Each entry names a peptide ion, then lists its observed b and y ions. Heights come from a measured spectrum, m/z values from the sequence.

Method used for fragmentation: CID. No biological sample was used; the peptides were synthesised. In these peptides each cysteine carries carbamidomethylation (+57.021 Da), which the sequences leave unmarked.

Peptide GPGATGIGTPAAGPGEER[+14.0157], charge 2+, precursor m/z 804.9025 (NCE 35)
318.177 ... 400 (y2)
384.188 ... 300 (b5)
441.209 ... 400 (b6)
504.241 ... 200 (y4)
554.293 ... 900 (b7)
601.294 ... 1100 (y5)
611.315 ... 200 (b8)
658.315 ... 2600 (y6)
663.836 ... 300 (y14++)
712.362 ... 1200 (b9)
727.865 ... 200 (y16++)
729.353 ... 1500 (y7)
776.392 ... 400 (y17++)
880.452 ... 400 (b11)
897.442 ... 10000 (y9)
951.489 ... 600 (b12)
998.490 ... 1500 (y10)
1008.511 ... 200 (b13)
1055.512 ... 7202 (y11)
1168.596 ... 1100 (y12)
1225.617 ... 1700 (y13)
1291.628 ... 200 (b16)
1326.665 ... 600 (y14)
1420.670 ... 400 (b17)

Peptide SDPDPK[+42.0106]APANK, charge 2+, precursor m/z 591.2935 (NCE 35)
384.224 ... 700 (y7++)
415.146 ... 400 (b4)
429.246 ... 1100 (y4)
490.264 ... 10000 (y9++)
500.283 ... 400 (y5)
547.777 ... 100 (y10++)
682.304 ... 300 (b6)
753.341 ... 900 (b7)
767.441 ... 1500 (y7)
882.468 ... 100 (y8)
979.521 ... 300 (y9)
1035.474 ... 100 (b10)

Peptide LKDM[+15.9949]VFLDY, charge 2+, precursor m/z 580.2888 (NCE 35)
182.081 ... 3301 (y1)
242.186 ... 800 (b2)
252.628 ... 100 (b4++)
297.108 ... 6299 (y2)
302.162 ... 100 (b5++)
357.213 ... 200 (b3)
375.696 ... 800 (b6++)
410.192 ... 1899 (y3)
432.238 ... 600 (b7++)
489.752 ... 8901 (b8++)
504.249 ... 1100 (b4)
523.747 ... 200 (y8++)
557.261 ... 8701 (y4)
603.317 ... 4800 (b5)
656.329 ... 600 (y5)
750.385 ... 4299 (b6)
863.470 ... 10000 (b7)
918.391 ... 1300 (y7)
978.496 ... 8999 (b8)
1046.486 ... 300 (y8)

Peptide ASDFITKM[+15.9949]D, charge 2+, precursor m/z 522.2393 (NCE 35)
159.076 ... 300 (b2)
274.103 ... 1400 (b3)
281.080 ... 3401 (y2)
382.203 ... 200 (b7++)
385.691 ... 200 (y6++)
409.175 ... 3601 (y3)
421.172 ... 2600 (b4)
443.205 ... 600 (y7++)
455.721 ... 4900 (b8++)
486.721 ... 900 (y8++)
510.223 ... 10000 (y4)
534.256 ... 2800 (b5)
623.307 ... 5698 (y5)
635.304 ... 2000 (b6)
763.398 ... 2800 (b7)
770.375 ... 2300 (y6)
885.402 ... 2300 (y7)
910.434 ... 600 (b8)
972.434 ... 100 (y8)

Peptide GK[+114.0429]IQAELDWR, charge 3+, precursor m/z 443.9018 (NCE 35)
175.119 ... 500 (y1)
238.616 ... 200 (y3++)
271.158 ... 1300 (b4++)
295.158 ... 3401 (y4++)
300.167 ... 1500 (b2)
306.677 ... 2000 (b5++)
359.680 ... 1100 (y5++)
361.198 ... 3701 (y2)
371.198 ... 5898 (b6++)
395.198 ... 2200 (y6++)
413.251 ... 1801 (b3)
427.740 ... 7598 (b7++)
459.227 ... 700 (y7++)
476.225 ... 9302 (y3)
485.254 ... 1899 (b8++)
515.769 ... 1801 (y8++)
541.309 ... 1899 (b4)
578.293 ... 100 (b9++)
589.309 ... 10000 (y4)
612.346 ... 2000 (b5)
636.838 ... 200 (y9++)
718.352 ... 1500 (y5)
741.389 ... 2700 (b6)
789.389 ... 1100 (y6)

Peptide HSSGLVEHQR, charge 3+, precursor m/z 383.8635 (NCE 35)
156.569 ... 588 (b3++)
175.119 ... 2354 (y1)
185.079 ... 1177 (b4++)
220.622 ... 4119 (y3++)
225.098 ... 1765 (b2)
285.143 ... 1765 (y4++)
303.178 ... 4707 (y2)
312.130 ... 1765 (b3)
334.677 ... 3530 (y5++)
355.677 ... 1765 (b7++)
369.152 ... 4119 (b4)
419.730 ... 1765 (y7++)
424.206 ... 1765 (b8++)
440.236 ... 8237 (y3)
463.246 ... 5293 (y8++)
482.236 ... 9414 (b5)
488.236 ... 3530 (b9++)
506.762 ... 10000 (y9++)
569.279 ... 7061 (y4)
581.304 ... 3530 (b6)
668.347 ... 1177 (y5)
710.347 ... 1765 (b7)

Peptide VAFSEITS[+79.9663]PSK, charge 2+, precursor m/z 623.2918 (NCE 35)
234.145 ... 300 (y2)
318.181 ... 1100 (b3)
331.198 ... 1801 (y3)
405.213 ... 800 (b4)
421.189 ... 200 (y7++)
464.705 ... 400 (y8++)
498.196 ... 4800 (y4)
534.256 ... 1400 (b5)
538.239 ... 10000 (y9++)
573.758 ... 4700 (y10++)
599.244 ... 5601 (y5)
647.340 ... 1500 (b6)
712.328 ... 4199 (y6)
748.388 ... 1200 (b7)
841.370 ... 1899 (y7)
915.386 ... 300 (b8)
928.402 ... 4099 (y8)
1075.471 ... 5000 (y9)
1099.471 ... 300 (b10)
1146.508 ... 500 (y10)